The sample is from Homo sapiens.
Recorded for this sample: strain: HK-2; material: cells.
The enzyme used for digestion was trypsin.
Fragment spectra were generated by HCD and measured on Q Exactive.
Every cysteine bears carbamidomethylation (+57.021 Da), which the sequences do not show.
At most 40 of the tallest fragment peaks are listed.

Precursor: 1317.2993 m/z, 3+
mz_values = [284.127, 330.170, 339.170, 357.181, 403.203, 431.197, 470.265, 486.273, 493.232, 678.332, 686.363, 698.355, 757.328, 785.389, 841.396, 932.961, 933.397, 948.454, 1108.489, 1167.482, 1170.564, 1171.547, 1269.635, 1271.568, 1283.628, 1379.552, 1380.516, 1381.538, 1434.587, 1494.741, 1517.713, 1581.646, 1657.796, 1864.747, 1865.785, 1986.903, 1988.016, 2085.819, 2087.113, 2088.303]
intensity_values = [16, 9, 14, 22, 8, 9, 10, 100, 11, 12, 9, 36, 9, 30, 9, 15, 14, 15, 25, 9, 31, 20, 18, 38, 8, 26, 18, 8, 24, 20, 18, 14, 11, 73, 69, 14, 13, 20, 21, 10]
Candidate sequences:
1. EINISFIPHESQVYTLDVPDAFYYCYSPDPGNAK 90%
Elemental formula: C181H257N41O57S; Calculated monoisotopic mass: 3948.8193 Da; Error: +14.4 ppm; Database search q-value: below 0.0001; Organism: Homo sapiens; Measured neutral mass: 3948.876 Da; Order taken from the database: E1-N3, S5-Y23, P28-D29, P30-K34
Matched peaks:
| m/z | ion |
|---|---|
| 486.273 | y5 |
| 1271.568 | y11 |
| 698.355 | y7 |
| 785.389 | y8 |
| 1108.489 | y10 |
| 357.181 | b3 |
| 284.127 | int(PDA) |
| 948.454 | y9 |
| 339.170 | b3-H2O |
| 678.332 | int(PHESQV) |
| 493.232 | int(YTLD) |
| 470.265 | b4 |
| 431.197 | int(PDAF) |
| 330.170 | int(TLD) |
| 686.363 | b6-H2O |
| 757.328 | int(PDAFYY) |